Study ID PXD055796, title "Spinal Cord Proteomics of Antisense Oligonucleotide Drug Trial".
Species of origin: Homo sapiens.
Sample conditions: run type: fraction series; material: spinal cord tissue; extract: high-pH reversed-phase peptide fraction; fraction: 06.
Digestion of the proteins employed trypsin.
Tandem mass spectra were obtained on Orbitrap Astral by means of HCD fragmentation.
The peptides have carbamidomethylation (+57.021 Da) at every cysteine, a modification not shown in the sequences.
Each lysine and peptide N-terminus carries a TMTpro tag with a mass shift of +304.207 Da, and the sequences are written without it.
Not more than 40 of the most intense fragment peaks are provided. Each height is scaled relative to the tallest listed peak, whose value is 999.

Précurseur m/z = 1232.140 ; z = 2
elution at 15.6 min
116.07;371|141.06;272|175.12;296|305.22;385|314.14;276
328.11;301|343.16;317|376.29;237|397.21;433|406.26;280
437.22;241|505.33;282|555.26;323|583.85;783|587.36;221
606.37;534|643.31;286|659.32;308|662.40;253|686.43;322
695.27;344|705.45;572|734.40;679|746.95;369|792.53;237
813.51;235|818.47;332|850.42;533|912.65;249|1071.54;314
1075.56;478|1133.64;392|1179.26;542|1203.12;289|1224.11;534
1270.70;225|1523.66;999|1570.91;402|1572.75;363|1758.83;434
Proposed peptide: TVTVWELISSEYFTAEQR
ID confidence: very likely
Elemental formula: C106[13C]7H172N24[15N]2O35
Monoisotopic mass: 2462.2654 Da
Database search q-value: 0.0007
Source protein: Plectin (PLEC, Q15149)
Protein positions: 3387-3404
Taxon: Homo sapiens
Precursor neutral mass: 2462.265 Da
Order not shown by the fragments: E6-L7, I8-Q17
Annotated peaks:
116.07;371 (?)|141.06;272 (?)|175.12;296 (y1)|305.22;385 (?)|314.14;276 (?)
328.11;301 (?)|343.16;317 (?)|376.29;237 (?)|397.21;433 (?)|406.26;280 (b1)
437.22;241 (?)|505.33;282 (b2)|555.26;323 (?)|583.85;783 (?)|587.36;221 (?)
606.37;534 (b3)|643.31;286 (?)|659.32;308 (?)|662.40;253 (?)|686.43;322 (?)
695.27;344 (?)|705.45;572 (?)|734.40;679 (?)|746.95;369 (?)|792.53;237 (?)
813.51;235 (?)|818.47;332 (?)|850.42;533 (?)|912.65;249 (?)|1071.54;314 (?)
1075.56;478 (?)|1133.64;392 (b7)|1179.26;542 (?)|1203.12;289 (?)|1224.11;534 (?)
1270.70;225 (?)|1523.66;999 (?)|1570.91;402 (?)|1572.75;363 (y13)|1758.83;434 (y14)